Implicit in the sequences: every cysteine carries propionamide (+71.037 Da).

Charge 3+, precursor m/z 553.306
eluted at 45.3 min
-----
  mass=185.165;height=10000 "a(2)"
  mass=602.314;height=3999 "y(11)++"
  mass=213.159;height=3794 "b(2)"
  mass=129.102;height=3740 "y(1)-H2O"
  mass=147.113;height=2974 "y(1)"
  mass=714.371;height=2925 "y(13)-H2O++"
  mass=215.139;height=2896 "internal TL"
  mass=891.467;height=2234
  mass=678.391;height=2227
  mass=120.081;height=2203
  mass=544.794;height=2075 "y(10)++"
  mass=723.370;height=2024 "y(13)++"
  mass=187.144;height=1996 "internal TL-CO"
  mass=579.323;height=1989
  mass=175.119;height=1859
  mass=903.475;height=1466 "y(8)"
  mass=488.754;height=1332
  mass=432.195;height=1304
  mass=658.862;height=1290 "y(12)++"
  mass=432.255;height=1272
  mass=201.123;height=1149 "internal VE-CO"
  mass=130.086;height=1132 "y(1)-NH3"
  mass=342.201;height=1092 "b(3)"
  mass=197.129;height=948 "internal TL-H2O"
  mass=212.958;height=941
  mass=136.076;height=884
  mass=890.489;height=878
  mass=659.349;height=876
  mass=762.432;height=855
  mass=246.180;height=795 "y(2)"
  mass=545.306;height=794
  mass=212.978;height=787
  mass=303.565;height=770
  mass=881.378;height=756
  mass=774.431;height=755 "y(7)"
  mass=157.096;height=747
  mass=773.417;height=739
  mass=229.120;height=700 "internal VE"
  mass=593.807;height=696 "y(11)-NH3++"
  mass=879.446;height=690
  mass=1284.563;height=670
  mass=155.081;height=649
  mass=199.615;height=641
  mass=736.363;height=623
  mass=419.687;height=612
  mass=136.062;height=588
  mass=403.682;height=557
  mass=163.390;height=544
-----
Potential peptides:
* LVELN[+0.9840]GKEGQETLVK, probability 0.99
Modified residues: deamidation on N5
Theoretical neutral mass: 1656.8934 Da
Explained intensity: 62%
Backbone bonds with an ion: 8 of 14
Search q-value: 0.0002
From protein: Carnosine synthase 1 (CARNS1, A0AAA9TNE9)
Taxon: Bos taurus
Measured neutral mass: 1656.896 Da

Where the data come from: The analysed material came from Bos taurus. Sample conditions: strain: German Holstein; material: kidney cortex and medulla; medium: total mixed ration, 15% crude protein. The protease used was trypsin. Acquired on Q Exactive HF.